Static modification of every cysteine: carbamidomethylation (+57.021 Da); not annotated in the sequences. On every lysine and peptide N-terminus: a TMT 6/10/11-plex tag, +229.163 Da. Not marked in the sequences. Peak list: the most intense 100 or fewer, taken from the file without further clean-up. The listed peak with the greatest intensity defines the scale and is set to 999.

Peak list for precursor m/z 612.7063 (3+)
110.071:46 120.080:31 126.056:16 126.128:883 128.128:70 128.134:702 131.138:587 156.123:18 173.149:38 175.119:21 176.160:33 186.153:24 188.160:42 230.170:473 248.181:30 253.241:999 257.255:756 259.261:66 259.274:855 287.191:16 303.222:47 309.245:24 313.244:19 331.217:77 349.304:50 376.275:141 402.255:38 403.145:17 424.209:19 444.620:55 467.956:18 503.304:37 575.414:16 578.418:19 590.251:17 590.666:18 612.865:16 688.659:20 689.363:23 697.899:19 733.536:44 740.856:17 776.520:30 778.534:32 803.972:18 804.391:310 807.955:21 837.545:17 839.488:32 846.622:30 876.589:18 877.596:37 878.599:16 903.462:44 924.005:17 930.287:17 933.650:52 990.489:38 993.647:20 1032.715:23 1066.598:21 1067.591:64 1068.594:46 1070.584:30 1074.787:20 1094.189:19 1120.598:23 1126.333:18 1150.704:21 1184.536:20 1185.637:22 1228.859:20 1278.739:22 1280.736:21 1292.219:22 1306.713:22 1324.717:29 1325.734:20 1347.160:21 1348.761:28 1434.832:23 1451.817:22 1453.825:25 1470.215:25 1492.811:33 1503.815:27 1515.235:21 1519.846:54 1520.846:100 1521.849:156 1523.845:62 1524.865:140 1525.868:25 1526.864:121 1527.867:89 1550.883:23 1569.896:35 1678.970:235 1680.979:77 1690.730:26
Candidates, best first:
1. TATGEDVSLKK, highly likely
PTMs: only the fixed ones
Chemical formula: C72[13C]12H145N16[15N]3O25
Calculated monoisotopic mass: 1835.0973 Da
Intensity explained: 40%
Cleavages seen: 9 of 10
Residues the ladder does not order: G4-E5
Peak identities:
m/z 126.128: tag reporter
m/z 128.134: tag reporter
m/z 131.138: tag reporter
m/z 230.170: whole tag
m/z 804.391: b6
m/z 376.275: y1
m/z 331.217: b1
m/z 128.128: tag reporter
m/z 933.650: y4
m/z 303.222: a1
m/z 733.536: y2
m/z 903.462: b7
m/z 990.489: b8
m/z 402.255: b2
m/z 503.304: b3
m/z 846.622: y3
m/z 689.363: b5
m/z 1032.715: y5
m/z 1434.832: y9

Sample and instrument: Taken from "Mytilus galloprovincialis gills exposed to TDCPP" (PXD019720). The sample originates from Mytilus galloprovincialis. Recorded for this sample: run type: fraction series; material: gills; mixed conditions: control, solvent control (acetone) and TDCPP 10 µg/L at 7 and 28 days; extract: high pH reversed-phase peptide fraction; fraction: fraction 5. The digest was prepared with trypsin. Data were collected on LTQ Orbitrap Elite.